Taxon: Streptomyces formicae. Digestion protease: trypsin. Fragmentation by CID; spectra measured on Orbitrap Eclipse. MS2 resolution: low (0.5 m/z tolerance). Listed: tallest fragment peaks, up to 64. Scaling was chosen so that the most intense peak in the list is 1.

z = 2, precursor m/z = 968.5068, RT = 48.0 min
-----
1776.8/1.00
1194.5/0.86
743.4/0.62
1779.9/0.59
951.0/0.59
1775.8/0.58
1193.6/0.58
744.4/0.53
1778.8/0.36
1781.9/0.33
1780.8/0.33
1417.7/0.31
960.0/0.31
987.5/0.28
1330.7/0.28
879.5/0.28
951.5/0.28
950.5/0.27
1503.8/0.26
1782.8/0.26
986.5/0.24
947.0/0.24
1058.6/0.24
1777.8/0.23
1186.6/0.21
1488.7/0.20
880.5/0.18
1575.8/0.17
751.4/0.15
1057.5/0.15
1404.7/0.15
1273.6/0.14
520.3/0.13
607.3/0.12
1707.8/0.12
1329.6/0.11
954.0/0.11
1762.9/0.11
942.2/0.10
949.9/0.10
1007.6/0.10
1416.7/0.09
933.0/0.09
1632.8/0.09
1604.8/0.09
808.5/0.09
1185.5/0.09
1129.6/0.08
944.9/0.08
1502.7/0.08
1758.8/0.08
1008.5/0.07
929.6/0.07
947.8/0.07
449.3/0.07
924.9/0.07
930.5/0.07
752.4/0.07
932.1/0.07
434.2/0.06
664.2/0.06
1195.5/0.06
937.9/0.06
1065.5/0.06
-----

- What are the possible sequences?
  (tmtpro)-GSASGSGAAGGEPLVTSAR (99%)

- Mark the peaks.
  {"434.2": "y4", "449.3": "b2", "520.3": "b3", "607.3": "b4", "743.4": "y7", "751.4": "b6", "752.4": "b6 13C", "808.5": "b7", "879.5": "b8", "880.5": "b8 13C", "929.6": "y9", "950.5": "b9", "986.5": "y10", "1007.6": "b10", "1008.5": "b10 13C", "1057.5": "y11", "1185.5": "y13", "1193.6": "b12", "1329.6": "y15", "1416.7": "y16", "1502.7": "b15", "1575.8": "a16"}

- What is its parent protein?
  Putative membrane protein (KY5_4674, A0A291QDK4), residues 172 to 190.

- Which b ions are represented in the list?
  b2, b3, b4, b6, b7, b8, b9, b10, b12 and b15.

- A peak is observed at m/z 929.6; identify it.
  Ion y9 is the peak at m/z 929.6: the last 9 residues (GEPLVTSAR), charge 1+.

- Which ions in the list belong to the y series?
  y4, y7, y9, y10, y11, y13, y15 and y16.